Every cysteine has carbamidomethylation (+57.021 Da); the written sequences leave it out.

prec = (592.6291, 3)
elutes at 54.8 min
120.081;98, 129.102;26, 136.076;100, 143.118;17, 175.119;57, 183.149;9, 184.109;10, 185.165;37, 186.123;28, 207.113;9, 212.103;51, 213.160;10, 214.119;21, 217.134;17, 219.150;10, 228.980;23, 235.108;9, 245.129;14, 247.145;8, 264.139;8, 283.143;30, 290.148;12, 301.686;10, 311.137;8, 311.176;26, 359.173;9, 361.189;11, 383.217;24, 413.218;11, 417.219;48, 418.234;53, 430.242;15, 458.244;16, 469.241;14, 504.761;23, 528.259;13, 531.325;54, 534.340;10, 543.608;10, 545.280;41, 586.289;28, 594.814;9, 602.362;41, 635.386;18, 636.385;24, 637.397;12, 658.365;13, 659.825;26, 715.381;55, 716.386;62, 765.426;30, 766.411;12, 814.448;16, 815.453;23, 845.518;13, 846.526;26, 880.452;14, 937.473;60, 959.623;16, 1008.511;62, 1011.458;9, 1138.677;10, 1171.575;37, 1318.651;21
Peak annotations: 175.119 is y1, 290.148 is y2, 531.325 is y4, 602.362 is y5, 301.686 is y5^2, 765.426 is y6, 383.217 is y6^2, 880.452 is y7, 937.473 is y8, 469.241 is y8^2, 1008.511 is y9, 504.761 is y9^2, 1171.575 is y10, 586.289 is y10^2, 1318.651 is y11, 659.825 is y11^2, 543.608 is y14^3, 245.129 is b2, 359.173 is b3, 458.244 is b4, 1011.458 is b9, 217.134 is a2, 430.242 is a4, 184.109 is internal PN-28, 186.123 is internal NV-28, 207.113 is internal YA-28, 212.103 is internal PN, 214.119 is internal NV, 219.150 is internal VF-28, 235.108 is internal YA, 247.145 is internal VF, 283.143 is internal FY-28, 311.137 is internal FY, 361.189 is internal NVF, 120.081 is immonium F, 136.076 is immonium Y
Suggested sequence: FPNVFYAGDYAIKDR - 99%
Chemical formula: C84H118N20O23
Theoretical neutral mass: 1774.8679 Da
Intensity explained: 61%
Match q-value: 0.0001
Residues the ladder does not order: I12-K13
Further peaks fit a co-eluting peptide: VIAIHTPLLVGLQGGQR, charge 3, m/z 591.36; its peaks: 213.160 is b2, 417.219 is y4, 534.340 is b5, 545.280 is y5, 635.386 is b6, 658.365 is y6, 715.381 is y7

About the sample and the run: The sample: organism: Metallosphaera javensis; material: whole cells; treatment: none (host monoculture). Cleaved with trypsin. Instrument = Orbitrap Exploris 480; fragmentation = HCD.